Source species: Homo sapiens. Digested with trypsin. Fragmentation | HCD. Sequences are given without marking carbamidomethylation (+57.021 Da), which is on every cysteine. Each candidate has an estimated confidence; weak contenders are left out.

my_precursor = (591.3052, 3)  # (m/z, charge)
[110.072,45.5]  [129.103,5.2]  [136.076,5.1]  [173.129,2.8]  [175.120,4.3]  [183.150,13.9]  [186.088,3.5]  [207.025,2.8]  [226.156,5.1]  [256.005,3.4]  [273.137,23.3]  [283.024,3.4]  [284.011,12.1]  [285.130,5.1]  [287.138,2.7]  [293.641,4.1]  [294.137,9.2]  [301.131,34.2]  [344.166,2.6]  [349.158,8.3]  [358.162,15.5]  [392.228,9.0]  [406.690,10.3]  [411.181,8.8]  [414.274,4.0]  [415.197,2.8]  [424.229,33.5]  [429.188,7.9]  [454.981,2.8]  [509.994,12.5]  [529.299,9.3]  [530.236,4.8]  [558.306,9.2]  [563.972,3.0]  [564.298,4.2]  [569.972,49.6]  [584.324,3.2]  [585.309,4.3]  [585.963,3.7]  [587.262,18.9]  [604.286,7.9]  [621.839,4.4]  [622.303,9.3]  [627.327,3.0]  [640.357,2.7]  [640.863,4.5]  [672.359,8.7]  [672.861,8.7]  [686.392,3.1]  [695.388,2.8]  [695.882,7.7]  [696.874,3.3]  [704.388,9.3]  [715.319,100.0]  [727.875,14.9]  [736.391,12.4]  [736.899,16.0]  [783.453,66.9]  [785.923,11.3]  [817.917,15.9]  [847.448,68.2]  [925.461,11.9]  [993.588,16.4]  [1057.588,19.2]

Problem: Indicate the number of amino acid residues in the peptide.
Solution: The peptide has 15 residues.

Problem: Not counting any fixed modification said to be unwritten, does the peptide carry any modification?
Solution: Yes, specifically oxidation on M12.

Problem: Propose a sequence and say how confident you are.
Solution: HYQTGQPLPKNM[Oxidation]VSR
Assignment confidence: near certain, 99%
Alternatives: nothing close

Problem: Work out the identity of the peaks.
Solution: 110.07 [Imm-H], 136.08 [Imm-Y], 175.12 [y1], 186.09 [GQ internal], 226.16 [PK internal], 273.14 [a2], 285.13 [b5-H2O²⁺], 287.14 [QTG internal], 294.14 [b5²⁺], 301.13 [b2], 349.16 [b6-H2O²⁺], 358.16 [b6²⁺], 392.23 [y7-CH4SO²⁺], 406.69 [b7²⁺], 411.18 [b3-H2O], 415.20 [QTGQ internal], 424.23 [y7²⁺], 429.19 [b3], 529.30 [y9²⁺], 530.24 [b4], 558.31 [y5-CH4SO], 569.97 [precursor-CH4SO³⁺], 584.32 [y10-H2O²⁺], 585.31 [precursor-H2O³⁺], 587.26 [b5], 604.29 [y5-H2O], 621.84 [y11²⁺], 622.30 [y5], 672.36 [y12²⁺], 672.86 [y12²⁺+i], 704.39 [y13-CH4SO²⁺], 715.32 [b6], 727.88 [y13-NH3²⁺], 736.39 [y13²⁺], 736.90 [y13²⁺+i], 783.45 [y7-CH4SO], 785.92 [y14-CH4SO²⁺], 817.92 [y14²⁺], 847.45 [y7], 925.46 [b8], 993.59 [y9-CH4SO], 1057.59 [y9]

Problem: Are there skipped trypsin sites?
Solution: 1 found, after K10.